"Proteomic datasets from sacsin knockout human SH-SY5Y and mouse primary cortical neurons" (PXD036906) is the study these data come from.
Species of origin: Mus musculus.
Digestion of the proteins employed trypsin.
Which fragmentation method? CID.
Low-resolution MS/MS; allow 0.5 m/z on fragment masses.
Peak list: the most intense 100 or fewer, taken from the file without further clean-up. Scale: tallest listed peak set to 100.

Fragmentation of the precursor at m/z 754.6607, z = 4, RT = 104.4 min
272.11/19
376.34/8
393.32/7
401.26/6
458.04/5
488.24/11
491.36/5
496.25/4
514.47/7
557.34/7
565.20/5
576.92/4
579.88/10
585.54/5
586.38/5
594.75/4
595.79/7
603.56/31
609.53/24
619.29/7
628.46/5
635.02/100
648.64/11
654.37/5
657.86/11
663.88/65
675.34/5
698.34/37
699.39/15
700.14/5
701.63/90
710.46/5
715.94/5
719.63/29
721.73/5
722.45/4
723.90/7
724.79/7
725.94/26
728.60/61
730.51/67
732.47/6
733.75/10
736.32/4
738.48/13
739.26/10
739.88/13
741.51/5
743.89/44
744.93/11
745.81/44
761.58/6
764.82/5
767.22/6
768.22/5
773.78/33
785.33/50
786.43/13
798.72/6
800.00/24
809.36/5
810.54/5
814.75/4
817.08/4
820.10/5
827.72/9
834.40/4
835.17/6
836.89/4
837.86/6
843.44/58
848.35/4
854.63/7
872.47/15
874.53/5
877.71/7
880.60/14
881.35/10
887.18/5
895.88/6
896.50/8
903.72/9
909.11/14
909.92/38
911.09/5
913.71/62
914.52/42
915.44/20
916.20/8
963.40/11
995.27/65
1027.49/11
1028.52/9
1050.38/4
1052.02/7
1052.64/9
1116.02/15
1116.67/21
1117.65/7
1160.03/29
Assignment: (tmt)-VIDPVTGK(tmt)PC(cam)AGTAYLESPLSEPR - confident
Chemical formula: C128[13C]8H221N31[15N]2O41S
Calculated monoisotopic mass: 3014.6153 Da
Precursor mass error: -0.5 ppm
Backbone bonds with an ion: 13 of 23
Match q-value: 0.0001
Measured neutral mass: 3014.614 Da
Matched peaks: 272.11: y2 | 401.26: y3 | 488.24: y4 | 557.34: b3 | 635.02: b8^2 | 654.37: b4 | 698.34: y6 | 699.39: y6 13C | 710.46: y13^2 | 745.81: y14^2 | 785.33: y7 | 786.43: y7 13C | 827.72: b12^2 | 874.53: y16^2 | 896.50: y8-18 or y23^3 | 913.71: b14^2 | 995.27: b15^2 | 1027.49: y9 | 1028.52: y9 13C | 1116.02: b17^2 | 1160.03: b18^2